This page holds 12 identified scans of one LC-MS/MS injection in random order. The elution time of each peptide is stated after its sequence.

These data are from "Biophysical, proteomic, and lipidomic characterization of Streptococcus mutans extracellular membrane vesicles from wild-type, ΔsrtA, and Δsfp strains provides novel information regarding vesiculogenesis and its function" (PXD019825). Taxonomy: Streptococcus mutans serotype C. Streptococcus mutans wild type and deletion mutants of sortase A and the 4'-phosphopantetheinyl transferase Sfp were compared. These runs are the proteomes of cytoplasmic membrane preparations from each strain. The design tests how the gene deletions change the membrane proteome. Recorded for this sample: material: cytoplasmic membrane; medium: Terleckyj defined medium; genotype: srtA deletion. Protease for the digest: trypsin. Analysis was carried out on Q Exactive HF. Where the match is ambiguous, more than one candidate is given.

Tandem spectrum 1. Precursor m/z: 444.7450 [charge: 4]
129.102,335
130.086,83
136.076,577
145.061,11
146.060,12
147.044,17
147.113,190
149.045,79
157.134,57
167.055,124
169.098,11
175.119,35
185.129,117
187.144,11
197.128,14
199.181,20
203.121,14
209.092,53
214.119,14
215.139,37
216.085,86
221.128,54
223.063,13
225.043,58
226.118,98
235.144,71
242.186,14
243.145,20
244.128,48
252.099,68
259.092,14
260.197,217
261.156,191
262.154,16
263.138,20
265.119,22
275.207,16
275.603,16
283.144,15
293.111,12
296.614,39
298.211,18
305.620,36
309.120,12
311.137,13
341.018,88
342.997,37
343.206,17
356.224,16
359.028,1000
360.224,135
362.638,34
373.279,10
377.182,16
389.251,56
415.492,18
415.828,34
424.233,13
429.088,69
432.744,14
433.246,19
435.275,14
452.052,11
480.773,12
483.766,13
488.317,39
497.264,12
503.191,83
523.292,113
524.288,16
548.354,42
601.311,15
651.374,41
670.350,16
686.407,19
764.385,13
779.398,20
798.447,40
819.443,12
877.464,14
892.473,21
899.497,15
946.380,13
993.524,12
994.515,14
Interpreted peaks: 147.113 = y1 | 261.156 = y2 | 360.224 = y3 | 523.292 = y4 | 670.350 = y5 | 779.398 = b6 | 892.473 = b7 | 129.102 = y1-H2O | 130.086 = y1-NH3 | 243.145 = y2-H2O | 244.128 = y2-NH3 | 377.182 = YVN internal | 136.076 = Y immonium
What it could be:
#1 KYTKEEILTFYVNK 98%
tR = 52.6 min

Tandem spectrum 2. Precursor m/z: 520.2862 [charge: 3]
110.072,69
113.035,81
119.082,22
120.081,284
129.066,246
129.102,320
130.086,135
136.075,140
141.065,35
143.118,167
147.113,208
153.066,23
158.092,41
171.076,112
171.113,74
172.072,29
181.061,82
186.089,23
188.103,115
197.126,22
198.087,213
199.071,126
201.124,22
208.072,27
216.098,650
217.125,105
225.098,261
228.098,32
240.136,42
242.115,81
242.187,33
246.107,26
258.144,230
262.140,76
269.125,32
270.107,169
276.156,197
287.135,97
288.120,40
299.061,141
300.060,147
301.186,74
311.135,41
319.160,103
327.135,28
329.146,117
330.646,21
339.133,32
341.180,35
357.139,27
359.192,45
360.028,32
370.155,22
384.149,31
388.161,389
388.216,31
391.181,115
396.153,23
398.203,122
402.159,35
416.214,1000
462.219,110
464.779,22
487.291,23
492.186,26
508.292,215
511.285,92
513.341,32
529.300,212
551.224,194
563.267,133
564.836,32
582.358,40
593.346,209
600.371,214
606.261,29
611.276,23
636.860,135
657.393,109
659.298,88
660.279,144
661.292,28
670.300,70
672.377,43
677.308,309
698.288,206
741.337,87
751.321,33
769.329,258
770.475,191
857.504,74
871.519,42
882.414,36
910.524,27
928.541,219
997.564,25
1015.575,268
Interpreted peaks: 147.113 = y1 | 262.140 = y2 | 319.160 = y3 | 416.214 = y4 | 529.300 = y5 | 657.393 = y6 | 770.475 = y7 | 871.519 = y8 | 928.541 = y9 | 464.779 = y9++ | 1015.575 = y10 | 508.292 = y10++ | 564.836 = y11++ | 593.346 = y12++ | 636.860 = y13++ | 672.377 = y14++ | 216.098 = b2 | 287.135 = b3 | 129.102 = y1-H2O | 130.086 = y1-NH3 | 398.203 = y4-H2O | 511.285 = y5-H2O | 910.524 = y9-H2O | 997.564 = y10-H2O | 198.087 = b2-H2O | 199.071 = b2-NH3 | 269.125 = b3-H2O | 270.107 = b3-NH3 | 357.139 = b4-NH3 | 188.103 = a2 | 143.118 = GL-CO internal | 158.092 = NA-CO internal | 171.113 = GL internal | 186.089 = NA internal | 201.124 = LS internal | 228.098 = SGT-H2O internal | 240.136 = SGL-H2O internal | 242.187 = LK internal | 246.107 = SGT internal | 258.144 = SGL internal | 359.192 = LSGT internal
What it could be:
#1 TNASGLSGTLKIPGDK 99%
Probably mixed in: SHYYFAINTADEK, charge 3, m/z 520.24; its peaks: 225.098 = b2 | 276.156 = y2 | 388.161 = b3 | 391.181 = y3 | 462.219 = y4 | 551.224 = b4 | 563.267 = y5 | 677.308 = y6 | 698.288 = b5 | 769.329 = b6 | 882.414 = b7
tR = 45.5 min

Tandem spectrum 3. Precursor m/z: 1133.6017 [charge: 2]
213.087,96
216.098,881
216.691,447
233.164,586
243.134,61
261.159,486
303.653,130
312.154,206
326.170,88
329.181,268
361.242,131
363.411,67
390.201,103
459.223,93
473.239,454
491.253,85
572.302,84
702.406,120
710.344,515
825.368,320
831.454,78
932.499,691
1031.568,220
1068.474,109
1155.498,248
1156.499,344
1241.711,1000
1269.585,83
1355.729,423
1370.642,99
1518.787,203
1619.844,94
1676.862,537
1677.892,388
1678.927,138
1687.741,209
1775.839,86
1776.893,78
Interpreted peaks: 361.242 = y3 | 702.406 = y6 | 831.454 = y7 | 932.499 = y8 | 1031.568 = y9 | 1241.711 = y11 | 1355.729 = y12 | 1518.787 = y13 | 1619.844 = y14 | 1676.862 = y15 | 261.159 = b2 | 390.201 = b3 | 491.253 = b4 | 473.239 = b4-H2O | 572.302 = b5-H2O | 233.164 = a2 | 243.134 = IE internal | 329.181 = QVT internal
What it could be:
#1 FIETVGTYNPLVTENQVTLK 99%
tR = 92.3 min

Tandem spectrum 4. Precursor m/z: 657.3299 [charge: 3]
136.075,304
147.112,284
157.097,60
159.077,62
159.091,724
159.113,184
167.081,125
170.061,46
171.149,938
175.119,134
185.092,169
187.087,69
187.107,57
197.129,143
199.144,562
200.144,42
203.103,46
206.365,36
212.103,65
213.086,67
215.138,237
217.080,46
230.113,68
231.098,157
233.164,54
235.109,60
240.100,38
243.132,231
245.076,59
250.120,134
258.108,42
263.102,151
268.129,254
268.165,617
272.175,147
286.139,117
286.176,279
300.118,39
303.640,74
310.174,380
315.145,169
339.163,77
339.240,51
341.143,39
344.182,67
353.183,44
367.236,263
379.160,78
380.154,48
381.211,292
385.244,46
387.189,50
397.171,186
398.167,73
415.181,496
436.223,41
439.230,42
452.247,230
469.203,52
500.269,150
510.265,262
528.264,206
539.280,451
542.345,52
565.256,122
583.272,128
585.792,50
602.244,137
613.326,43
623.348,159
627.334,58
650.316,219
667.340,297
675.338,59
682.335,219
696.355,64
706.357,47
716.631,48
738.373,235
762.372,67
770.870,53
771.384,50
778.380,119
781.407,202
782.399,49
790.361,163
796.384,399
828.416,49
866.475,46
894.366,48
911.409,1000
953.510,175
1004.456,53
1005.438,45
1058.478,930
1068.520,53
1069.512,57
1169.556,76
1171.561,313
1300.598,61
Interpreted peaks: 147.112 = y1 | 310.174 = y2 | 381.211 = y3 | 452.247 = y4 | 539.280 = y5 | 667.340 = y6 | 796.384 = y7 | 911.409 = y8 | 1058.478 = y9 | 1171.561 = y10 | 1300.598 = y11 | 199.144 = b2 | 286.176 = b3 | 385.244 = b4 | 650.316 = y6-NH3 | 268.165 = b3-H2O | 367.236 = b4-H2O | 781.407 = b8-H2O | 171.149 = a2 | 157.097 = PS-CO internal | 159.077 = SA internal | 159.113 = VS-CO internal | 167.081 = PS-H2O internal | 185.092 = PS internal | 187.107 = VS internal | 197.129 = VP internal | 203.103 = TE-CO internal | 212.103 = SAA-H2O internal | 213.086 = TE-H2O internal | 215.138 = EL-CO internal | 217.080 = DE-CO internal | 230.113 = SAA internal | 231.098 = TE internal | 235.109 = AY internal | 240.100 = EQ-H2O internal | 243.132 = EL internal | 245.076 = DE internal | 258.108 = EQ internal | 263.102 = FD internal | 268.129 = PST-H2O internal | 286.139 = PST internal | 344.182 = TEL internal | 415.181 = PSTE internal | 528.264 = PSTEL internal | 675.338 = PSTELF internal | 136.075 = Y immonium
What it could be:
#1 VVSVPSTELFDEQSAAYK 99%
tR = 79.0 min

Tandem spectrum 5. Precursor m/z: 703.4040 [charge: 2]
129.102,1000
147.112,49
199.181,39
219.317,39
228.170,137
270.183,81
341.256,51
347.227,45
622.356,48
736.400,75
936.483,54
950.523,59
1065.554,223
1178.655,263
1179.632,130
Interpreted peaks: 147.112 = y1 | 347.227 = y3 | 622.356 = y5 | 736.400 = y6 | 950.523 = y8 | 1065.554 = y9 | 1178.655 = y10 | 228.170 = b2 | 341.256 = b3 | 129.102 = y1-H2O
What it could be:
#1 VKIDTINFQTVK 99%
tR = 52.1 min

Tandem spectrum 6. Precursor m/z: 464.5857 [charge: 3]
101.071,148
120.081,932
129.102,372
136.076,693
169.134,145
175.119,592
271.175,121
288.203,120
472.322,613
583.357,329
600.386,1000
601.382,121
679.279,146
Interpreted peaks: 175.119 = y1 | 288.203 = y2 | 472.322 = y4 | 600.386 = y5 | 679.279 = b5 | 271.175 = y2-NH3 | 583.357 = y5-NH3 | 101.071 = Q immonium | 136.076 = Y immonium
What it could be:
#1 TNWNYIQAILR 99%
tR = 97.9 min

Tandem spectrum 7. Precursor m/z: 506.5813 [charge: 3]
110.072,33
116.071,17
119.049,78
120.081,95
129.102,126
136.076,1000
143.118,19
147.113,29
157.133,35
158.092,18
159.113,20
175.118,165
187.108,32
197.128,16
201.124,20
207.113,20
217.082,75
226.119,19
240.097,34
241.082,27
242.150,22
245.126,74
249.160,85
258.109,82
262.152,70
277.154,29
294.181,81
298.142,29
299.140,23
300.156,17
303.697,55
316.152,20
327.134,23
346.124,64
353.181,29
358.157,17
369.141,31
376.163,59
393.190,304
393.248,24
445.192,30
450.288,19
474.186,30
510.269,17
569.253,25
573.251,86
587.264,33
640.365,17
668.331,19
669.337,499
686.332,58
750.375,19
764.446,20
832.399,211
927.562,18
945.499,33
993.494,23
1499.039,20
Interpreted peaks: 175.118 = y1 | 262.152 = y2 | 393.190 = y3 | 669.337 = y5 | 832.399 = y6 | 187.108 = b2 | 316.152 = b3 | 445.192 = b4 | 573.251 = b5 | 686.332 = b6 | 158.092 = y1-NH3 | 245.126 = y2-NH3 | 376.163 = y3-NH3 | 298.142 = b3-H2O | 668.331 = b6-H2O | 159.113 = a2 | 217.082 = SE internal | 240.097 = EQ-H2O internal | 242.150 = QL internal | 249.160 = LY-CO internal | 258.109 = EQ internal | 277.154 = LY internal | 299.140 = YY-CO internal | 327.134 = YY internal | 346.124 = SEE internal | 474.186 = SEEQ internal | 136.076 = Y immonium
What it could be:
#1 VSEEQLYYIMSR 99%
tR = 82.3 min

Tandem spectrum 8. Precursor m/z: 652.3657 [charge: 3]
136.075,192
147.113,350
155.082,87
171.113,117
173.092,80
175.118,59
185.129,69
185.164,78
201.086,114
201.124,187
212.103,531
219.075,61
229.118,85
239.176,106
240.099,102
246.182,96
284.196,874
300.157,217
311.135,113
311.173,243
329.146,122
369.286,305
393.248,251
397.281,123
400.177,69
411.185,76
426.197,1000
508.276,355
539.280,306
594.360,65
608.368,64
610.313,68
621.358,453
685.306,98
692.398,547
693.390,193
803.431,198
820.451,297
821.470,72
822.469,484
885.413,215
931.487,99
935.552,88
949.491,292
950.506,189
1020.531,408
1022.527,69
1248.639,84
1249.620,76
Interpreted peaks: 147.113 = y1 | 246.182 = y2 | 393.248 = y3 | 508.276 = y4 | 621.358 = y5 | 692.398 = y6 | 820.451 = y7 | 949.491 = y8 | 1020.531 = y9 | 1248.639 = y11 | 171.113 = b2 | 284.196 = b3 | 397.281 = b4 | 608.368 = b6 | 822.469 = b8 | 935.552 = b9 | 803.431 = y7-NH3 | 931.487 = y8-H2O | 369.286 = a4 | 173.092 = AE-CO internal | 185.129 = IA internal | 201.086 = AE internal | 201.124 = DI-CO internal | 212.103 = PN internal | 229.118 = DI internal | 300.157 = DIA internal | 311.173 = PNV internal | 329.146 = NVD internal | 426.197 = PNVD internal | 539.280 = PNVDI internal | 610.313 = PNVDIA internal
What it could be:
#1 LGLLPNVDIAEQALDFVK 99%
tR = 136.8 min

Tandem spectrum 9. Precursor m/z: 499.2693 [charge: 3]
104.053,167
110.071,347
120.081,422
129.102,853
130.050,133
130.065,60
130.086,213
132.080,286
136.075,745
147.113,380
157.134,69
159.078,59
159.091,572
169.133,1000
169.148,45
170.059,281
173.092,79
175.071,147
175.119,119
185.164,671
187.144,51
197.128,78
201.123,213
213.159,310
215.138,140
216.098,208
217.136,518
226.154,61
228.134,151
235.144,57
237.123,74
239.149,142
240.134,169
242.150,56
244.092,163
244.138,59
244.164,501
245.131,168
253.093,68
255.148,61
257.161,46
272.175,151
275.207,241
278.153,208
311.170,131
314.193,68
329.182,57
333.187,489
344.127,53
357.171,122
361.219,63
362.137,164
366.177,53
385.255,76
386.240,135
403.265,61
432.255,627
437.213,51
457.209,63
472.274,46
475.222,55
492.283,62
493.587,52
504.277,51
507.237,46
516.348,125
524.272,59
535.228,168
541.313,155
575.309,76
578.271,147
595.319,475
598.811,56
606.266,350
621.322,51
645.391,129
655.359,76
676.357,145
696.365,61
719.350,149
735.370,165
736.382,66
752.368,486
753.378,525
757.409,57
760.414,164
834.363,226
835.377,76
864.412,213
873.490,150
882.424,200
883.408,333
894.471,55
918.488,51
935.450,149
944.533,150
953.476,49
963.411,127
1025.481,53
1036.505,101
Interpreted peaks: 147.113 = y1 | 275.207 = y2 | 403.265 = y3 | 516.348 = y4 | 645.391 = y5 | 760.414 = y6 | 873.490 = y7 | 944.533 = y8 | 541.313 = y9++ | 598.811 = y10++ | 655.359 = y11++ | 736.382 = b6 | 129.102 = y1-H2O | 130.086 = y1-NH3 | 385.255 = y3-H2O | 386.240 = y3-NH3 | 314.193 = y5-H2O++ | 272.175 = a2 | 493.587 = prec-NH3+++ | 110.071 = H immonium | 159.091 = W immonium
What it could be:
#1 WLDHALDELQKK 99%
Probably mixed in: LVINTAEGTYVSRA, charge 3, m/z 498.60; its peaks: 213.159 = b2 | 333.187 = y3 | 432.255 = y4 | 595.319 = y5 | 696.365 = y6 | 882.424 = y8
tR = 55.8 min

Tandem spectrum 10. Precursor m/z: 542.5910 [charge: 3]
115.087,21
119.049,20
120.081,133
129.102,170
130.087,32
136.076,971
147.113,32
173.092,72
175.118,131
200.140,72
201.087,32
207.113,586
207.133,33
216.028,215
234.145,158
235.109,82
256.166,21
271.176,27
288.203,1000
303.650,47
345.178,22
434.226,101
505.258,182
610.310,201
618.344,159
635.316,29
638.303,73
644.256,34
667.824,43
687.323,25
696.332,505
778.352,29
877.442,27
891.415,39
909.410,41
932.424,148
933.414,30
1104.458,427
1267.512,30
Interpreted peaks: 175.118 = y1 | 288.203 = y2 | 635.316 = y5 | 877.442 = y7 | 610.310 = y10++ | 667.824 = y11++ | 696.332 = y12++ | 235.109 = b2 | 271.176 = y2-NH3 | 687.323 = y12-H2O++ | 207.113 = a2 | 136.076 = Y immonium
What it could be:
#1 AYGDGREELMTDIR 99%
tR = 53.7 min

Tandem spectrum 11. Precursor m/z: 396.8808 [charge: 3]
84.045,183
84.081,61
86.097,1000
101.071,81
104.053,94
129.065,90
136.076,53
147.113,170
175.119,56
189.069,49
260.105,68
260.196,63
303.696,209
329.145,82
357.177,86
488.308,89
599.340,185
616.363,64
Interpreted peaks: 147.113 = y1 | 260.196 = y2 | 488.308 = y4 | 616.363 = y5 | 189.069 = b2 | 260.105 = b3 | 599.340 = y5-NH3 | 129.065 = GA internal | 329.145 = GAEA internal | 357.177 = IQD internal | 84.045 = E-H2O immonium | 84.081 = K-NH3 immonium | 86.097 = L/I immonium | 101.071 = Q immonium | 104.053 = M immonium
What it could be:
#1 MGAEAIQDLLK 99%
tR = 81.1 min

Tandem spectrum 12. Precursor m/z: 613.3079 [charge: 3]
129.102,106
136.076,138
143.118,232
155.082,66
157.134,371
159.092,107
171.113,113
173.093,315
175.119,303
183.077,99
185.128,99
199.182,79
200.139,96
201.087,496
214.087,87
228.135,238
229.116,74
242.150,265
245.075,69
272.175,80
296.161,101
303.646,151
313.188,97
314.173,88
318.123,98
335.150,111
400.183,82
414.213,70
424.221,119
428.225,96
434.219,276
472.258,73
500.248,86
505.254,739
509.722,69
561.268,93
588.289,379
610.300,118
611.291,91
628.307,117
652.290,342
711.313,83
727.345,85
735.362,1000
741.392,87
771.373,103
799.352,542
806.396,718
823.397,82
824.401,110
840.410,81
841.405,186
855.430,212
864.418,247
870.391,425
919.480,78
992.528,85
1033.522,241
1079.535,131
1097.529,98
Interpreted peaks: 175.119 = y1 | 335.150 = y2 | 434.219 = y3 | 505.254 = y4 | 652.290 = y5 | 799.352 = y6 | 400.183 = y6++ | 870.391 = y7 | 1097.529 = y9 | 201.087 = b2 | 314.173 = b3 | 628.307 = b5 | 741.392 = b6 | 855.430 = b7 | 318.123 = y2-NH3 | 588.289 = y5-CH4SO | 735.362 = y6-CH4SO | 806.396 = y7-CH4SO | 919.480 = y8-CH4SO | 1033.522 = y9-CH4SO | 183.077 = b2-H2O | 296.161 = b3-H2O | 424.221 = b4-H2O | 610.300 = b5-H2O | 173.093 = a2 | 143.118 = AV-CO internal | 157.134 = AI-CO internal | 171.113 = AV internal | 185.128 = AI internal | 200.139 = IN-CO internal | 228.135 = IN internal | 242.150 = IQ internal | 313.188 = AIQ internal | 414.213 = WIN internal | 159.092 = W immonium
What it could be:
#1 EAIQWINIAFM(+15.99)AVC(+57.02)R 99%
tR = 125.7 min